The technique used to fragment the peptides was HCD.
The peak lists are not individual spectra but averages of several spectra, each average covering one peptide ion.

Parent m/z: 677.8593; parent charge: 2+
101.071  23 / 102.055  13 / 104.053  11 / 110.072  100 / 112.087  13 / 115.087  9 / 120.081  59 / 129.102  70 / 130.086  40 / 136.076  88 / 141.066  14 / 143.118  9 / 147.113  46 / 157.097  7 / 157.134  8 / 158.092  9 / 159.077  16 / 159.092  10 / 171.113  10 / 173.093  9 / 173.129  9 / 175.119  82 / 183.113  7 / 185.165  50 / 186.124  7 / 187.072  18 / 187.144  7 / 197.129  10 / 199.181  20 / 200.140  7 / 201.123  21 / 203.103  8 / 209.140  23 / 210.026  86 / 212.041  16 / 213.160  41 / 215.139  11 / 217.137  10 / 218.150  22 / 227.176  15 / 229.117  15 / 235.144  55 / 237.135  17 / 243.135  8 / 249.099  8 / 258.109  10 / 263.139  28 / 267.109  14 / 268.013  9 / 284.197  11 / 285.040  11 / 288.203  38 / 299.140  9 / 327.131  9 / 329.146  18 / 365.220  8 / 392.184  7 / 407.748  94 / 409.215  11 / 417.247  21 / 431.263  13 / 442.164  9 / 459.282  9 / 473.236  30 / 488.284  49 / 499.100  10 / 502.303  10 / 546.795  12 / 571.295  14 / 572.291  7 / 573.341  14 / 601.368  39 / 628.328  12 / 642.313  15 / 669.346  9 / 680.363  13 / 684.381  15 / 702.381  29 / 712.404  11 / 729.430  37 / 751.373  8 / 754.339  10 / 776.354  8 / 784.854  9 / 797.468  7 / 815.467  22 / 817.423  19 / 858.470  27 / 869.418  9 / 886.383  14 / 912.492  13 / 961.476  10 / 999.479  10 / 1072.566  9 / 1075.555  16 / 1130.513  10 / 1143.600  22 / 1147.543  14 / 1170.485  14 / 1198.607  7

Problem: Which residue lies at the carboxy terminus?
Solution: R (arginine).

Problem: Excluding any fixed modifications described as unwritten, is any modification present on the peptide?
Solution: Nope.

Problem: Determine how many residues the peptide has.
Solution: A total of 10 residues.

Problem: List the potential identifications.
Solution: VYYDLLEQRR, 99%

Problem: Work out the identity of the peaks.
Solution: imm. Q (101.071); imm. E (102.055); imm. R-NH3 (112.087); imm. Y (136.076); y1-NH3 (158.092); y1 (175.119); a2 (235.144); b2 (263.139); YDL internal (392.184); y6^2+ (407.748); YYD internal (442.164); y3 (459.282); y8^2+ (546.795); y4-NH3 (571.295); y4-NH3 13C (572.291); y9^2+ (628.328); parent-NH3^2+ (669.346); y5-NH3 (684.381); y6-NH3 (797.468); y7-NH3 (912.492); y8-NH3 (1075.555)

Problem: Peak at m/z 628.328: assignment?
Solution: m/z 628.328 = y9^2+; the last 9 residues (YYDLLEQRR), charge 2+.

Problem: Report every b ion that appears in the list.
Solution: b2.